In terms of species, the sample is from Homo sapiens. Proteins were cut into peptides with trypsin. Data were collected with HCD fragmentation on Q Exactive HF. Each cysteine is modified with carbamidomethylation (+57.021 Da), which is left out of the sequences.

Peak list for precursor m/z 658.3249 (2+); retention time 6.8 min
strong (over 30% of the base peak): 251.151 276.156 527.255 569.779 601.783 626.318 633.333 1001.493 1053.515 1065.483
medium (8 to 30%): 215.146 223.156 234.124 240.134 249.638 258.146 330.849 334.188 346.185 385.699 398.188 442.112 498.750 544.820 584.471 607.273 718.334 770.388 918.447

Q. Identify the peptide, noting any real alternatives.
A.
1. IHM(ox)K(lac)NQAEEK (probable, 90%)

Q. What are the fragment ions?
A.
- a2, 223.156
- b2, 251.151
- y2-18, 258.146
- y2, 276.156
- b3-64, 334.188
- b3, 398.188
- y9-64(2+), 569.779
- y9(2+), 601.783
- parent-64(2+), 626.318
- y6, 718.334
- y7, 918.447
- y8-64, 1001.493
- y8, 1065.483